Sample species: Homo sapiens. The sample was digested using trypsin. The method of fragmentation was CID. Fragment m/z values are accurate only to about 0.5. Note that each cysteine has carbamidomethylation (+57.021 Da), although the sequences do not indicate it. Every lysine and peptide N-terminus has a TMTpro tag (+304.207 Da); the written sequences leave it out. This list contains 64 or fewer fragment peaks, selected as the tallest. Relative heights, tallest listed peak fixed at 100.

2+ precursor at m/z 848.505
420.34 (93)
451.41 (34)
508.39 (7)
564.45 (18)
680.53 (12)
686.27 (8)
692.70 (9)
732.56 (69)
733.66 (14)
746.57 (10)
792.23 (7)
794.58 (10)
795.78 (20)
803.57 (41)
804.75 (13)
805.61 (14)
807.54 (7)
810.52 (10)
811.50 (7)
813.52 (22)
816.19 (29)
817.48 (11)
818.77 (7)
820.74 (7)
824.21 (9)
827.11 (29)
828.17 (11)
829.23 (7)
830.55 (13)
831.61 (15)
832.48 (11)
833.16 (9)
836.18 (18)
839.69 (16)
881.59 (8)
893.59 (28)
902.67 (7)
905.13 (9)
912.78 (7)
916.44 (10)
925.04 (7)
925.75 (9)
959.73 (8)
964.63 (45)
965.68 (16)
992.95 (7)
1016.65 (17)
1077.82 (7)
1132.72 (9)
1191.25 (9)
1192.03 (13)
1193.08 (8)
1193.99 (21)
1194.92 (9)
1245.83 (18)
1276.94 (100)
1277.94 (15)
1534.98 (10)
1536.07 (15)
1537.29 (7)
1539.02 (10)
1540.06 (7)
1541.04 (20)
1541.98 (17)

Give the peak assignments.
b1+ = 420.34; y1+ = 451.41; y2+ = 564.45; b3+ = 680.53; y4+ = 732.56; y4+ isotope = 733.66; b5+ = 794.58; y5+ = 803.57; y5+ isotope = 804.75; prec-H2O++ = 839.69; b6+ = 893.59; y6+ = 902.67; y7+ = 959.73; b7+ = 964.63; b7+ isotope = 965.68; y8+ = 1016.65; b9+ = 1132.72; b10+ = 1245.83; y10+ = 1276.94; y10+ isotope = 1277.94

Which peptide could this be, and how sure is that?
DPYGGVAPALK (confident, 99%)

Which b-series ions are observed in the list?
b1, b3, b5, b6, b7, b9 and b10.

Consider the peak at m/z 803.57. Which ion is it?
Ion y5+ is the peak at m/z 803.57: the last 5 residues (APALK), charge 1+.

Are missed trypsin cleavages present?
Missed sites: 0.